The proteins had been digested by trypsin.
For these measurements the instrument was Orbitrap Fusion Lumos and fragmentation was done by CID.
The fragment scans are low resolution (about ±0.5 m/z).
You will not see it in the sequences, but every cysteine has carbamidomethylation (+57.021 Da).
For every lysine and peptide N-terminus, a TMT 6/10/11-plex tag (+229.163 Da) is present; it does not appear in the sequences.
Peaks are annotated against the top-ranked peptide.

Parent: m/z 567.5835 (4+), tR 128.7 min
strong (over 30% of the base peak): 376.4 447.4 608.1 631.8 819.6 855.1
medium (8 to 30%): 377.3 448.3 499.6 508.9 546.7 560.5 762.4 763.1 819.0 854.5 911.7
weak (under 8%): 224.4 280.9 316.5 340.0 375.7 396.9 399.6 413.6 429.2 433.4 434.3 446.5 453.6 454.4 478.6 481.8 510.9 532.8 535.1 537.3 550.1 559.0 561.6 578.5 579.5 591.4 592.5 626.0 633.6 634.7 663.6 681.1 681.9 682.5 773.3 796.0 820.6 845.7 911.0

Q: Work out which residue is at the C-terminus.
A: K = lysine.

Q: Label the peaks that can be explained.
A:
376.4 y1 +K
447.4 y2 +A
560.5 y3 +L
280.9 y3^2
316.5 y4^2 +A
681.9 y10^2
453.6 b6^2
481.8 b7^2 +G
762.4 b11^2
508.9 b11^3
819.0 b12^2 +L
546.7 b12^3
854.5 b13^2 +A
911.0 b14^2 +L
608.1 b14^3
631.8 b15^3 or y4
377.3 y1 M+1
448.3 y2 M+1
561.6 y3 M+1

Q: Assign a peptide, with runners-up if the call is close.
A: HLVVNIGTHCYLALAK
Confidence: 99%

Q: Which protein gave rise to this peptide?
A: CWF19-like protein 1 (CWF19L1, Q69YN2), residues 340 to 355.

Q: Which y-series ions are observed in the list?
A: y1, y2, y3, y4 and y10.

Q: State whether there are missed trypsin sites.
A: Missed cleavages: none.